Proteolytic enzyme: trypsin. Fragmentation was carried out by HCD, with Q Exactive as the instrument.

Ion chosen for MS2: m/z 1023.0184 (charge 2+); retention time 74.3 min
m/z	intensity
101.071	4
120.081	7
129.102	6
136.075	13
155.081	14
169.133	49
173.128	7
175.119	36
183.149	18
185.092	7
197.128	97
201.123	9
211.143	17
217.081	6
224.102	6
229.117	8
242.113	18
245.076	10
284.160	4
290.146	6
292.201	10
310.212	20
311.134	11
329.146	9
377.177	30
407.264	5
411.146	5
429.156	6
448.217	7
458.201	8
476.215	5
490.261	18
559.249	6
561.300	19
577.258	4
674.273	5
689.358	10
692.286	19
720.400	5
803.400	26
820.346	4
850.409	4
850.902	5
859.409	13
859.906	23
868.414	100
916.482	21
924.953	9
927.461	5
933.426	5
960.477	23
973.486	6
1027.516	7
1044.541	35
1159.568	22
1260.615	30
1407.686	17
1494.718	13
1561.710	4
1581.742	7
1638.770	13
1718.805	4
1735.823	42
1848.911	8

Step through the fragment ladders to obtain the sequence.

Precursor at m/z 1023.0184 and 2+, hence neutral mass 2044.022 Da.

y-ion series, C-terminus onward, starting at 19.018 (water plus a proton):
y1 175.119: +156.101 = R
y2 290.146: +115.027 = D
y3 377.177: +87.031 = S
y4 490.261: +113.084 = L/I
y5 561.300: +71.039 = A
y6 689.358: +128.058 = Q
y7 803.400: +114.042 = N
y8 916.482: +113.082 = L/I
y9 1044.541: +128.059 = Q
y10 1159.568: +115.027 = D
y11 1260.615: +101.047 = T
y12 1407.686: +147.071 = F
y13 1494.718: +87.032 = S
y14 1581.742: +87.024 = S
y15 1638.770: +57.028 = G
y16 1735.823: +97.053 = P
y17 1848.911: +113.088 = L/I
How far from the last y ion to MH+? 196.12 = maybe P + V; order not shown

b series, N-terminal residue first, counted from a proton (1.007):
b2 197.128: +196.121 = maybe P + V; order not shown
b3 310.212: +113.084 = L/I
b4 407.264: +97.052 = P

So far the sequence reads <gap 196.121>LPGSSFTDQLNQALSDR, with masses in place of the unread parts. Mass does not tell L from I, so L stands for either.

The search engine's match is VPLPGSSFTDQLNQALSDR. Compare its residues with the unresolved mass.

Gap 196.121 -> VP (196.121)
Whole peptide: calculated 2044.023 Da, measured 2044.022.

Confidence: 99%
Fragment ions: 175.119 is y1; 290.146 is y2; 377.177 is y3; 490.261 is y4; 561.300 is y5; 689.358 is y6; 803.400 is y7; 916.482 is y8; 1044.541 is y9; 1159.568 is y10; 1260.615 is y11; 1407.686 is y12; 1494.718 is y13; 1581.742 is y14; 1638.770 is y15; 1735.823 is y16; 868.414 is y16++; 1848.911 is y17; 924.953 is y17++; 973.486 is y18++; 197.128 is b2; 310.212 is b3; 407.264 is b4; 1027.516 is y9-NH3; 1718.805 is y16-NH3; 859.409 is y16-H2O++; 859.906 is y16-NH3++; 292.201 is b3-H2O; 169.133 is a2; 155.081 is internal PG; 173.128 is internal LS-CO; 183.149 is internal PL-CO; 201.123 is internal LS; 211.143 is internal PL; 217.081 is internal TD; 224.102 is internal PGS-H2O; 242.113 is internal PGS; 329.146 is internal PGSS; 476.215 is internal PGSSF; 577.258 is internal PGSSFT; 101.071 is Imm-Q; 120.081 is Imm-F